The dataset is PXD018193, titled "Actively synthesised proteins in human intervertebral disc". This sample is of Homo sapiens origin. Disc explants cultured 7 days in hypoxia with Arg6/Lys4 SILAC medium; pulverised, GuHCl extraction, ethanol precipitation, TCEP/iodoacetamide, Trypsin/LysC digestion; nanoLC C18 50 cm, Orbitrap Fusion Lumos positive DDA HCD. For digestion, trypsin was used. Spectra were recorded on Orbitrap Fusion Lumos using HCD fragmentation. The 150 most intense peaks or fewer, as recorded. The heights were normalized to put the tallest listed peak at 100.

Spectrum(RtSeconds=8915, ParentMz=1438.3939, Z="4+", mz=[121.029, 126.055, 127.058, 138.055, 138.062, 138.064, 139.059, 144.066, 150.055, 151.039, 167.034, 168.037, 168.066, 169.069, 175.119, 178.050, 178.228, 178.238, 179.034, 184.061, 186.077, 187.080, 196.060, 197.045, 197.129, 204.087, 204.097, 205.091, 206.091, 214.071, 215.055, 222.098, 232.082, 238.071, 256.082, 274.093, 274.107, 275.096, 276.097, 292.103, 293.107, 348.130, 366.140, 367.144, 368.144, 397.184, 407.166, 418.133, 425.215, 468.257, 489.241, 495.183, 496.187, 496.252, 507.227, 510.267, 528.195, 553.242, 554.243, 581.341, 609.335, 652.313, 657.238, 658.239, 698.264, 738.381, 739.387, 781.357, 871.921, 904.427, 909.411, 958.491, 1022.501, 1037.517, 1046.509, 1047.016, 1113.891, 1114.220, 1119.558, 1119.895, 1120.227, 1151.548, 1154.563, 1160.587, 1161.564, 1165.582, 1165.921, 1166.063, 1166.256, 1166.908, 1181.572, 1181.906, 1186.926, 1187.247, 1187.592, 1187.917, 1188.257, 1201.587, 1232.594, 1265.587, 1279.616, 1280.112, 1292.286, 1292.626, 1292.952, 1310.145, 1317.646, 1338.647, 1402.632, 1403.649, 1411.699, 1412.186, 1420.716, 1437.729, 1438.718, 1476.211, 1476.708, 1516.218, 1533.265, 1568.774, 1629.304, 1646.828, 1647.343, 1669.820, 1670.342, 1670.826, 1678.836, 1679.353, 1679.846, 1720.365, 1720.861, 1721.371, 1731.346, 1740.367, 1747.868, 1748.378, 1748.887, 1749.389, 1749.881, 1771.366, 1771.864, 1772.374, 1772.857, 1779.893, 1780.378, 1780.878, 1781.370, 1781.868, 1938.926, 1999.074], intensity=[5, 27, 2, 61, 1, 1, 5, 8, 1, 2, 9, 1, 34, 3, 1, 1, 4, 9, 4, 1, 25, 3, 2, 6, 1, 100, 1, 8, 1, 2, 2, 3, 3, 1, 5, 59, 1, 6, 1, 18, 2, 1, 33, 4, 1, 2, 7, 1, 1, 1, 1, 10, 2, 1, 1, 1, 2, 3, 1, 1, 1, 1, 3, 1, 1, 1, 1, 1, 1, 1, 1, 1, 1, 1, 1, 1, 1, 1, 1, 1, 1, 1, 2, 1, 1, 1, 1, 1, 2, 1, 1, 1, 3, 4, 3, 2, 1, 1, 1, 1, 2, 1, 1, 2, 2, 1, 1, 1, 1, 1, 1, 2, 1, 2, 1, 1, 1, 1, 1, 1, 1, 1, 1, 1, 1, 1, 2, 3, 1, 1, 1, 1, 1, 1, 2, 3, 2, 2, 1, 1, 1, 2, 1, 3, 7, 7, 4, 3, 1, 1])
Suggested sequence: unknown
Precursor neutral mass: 5749.546 Da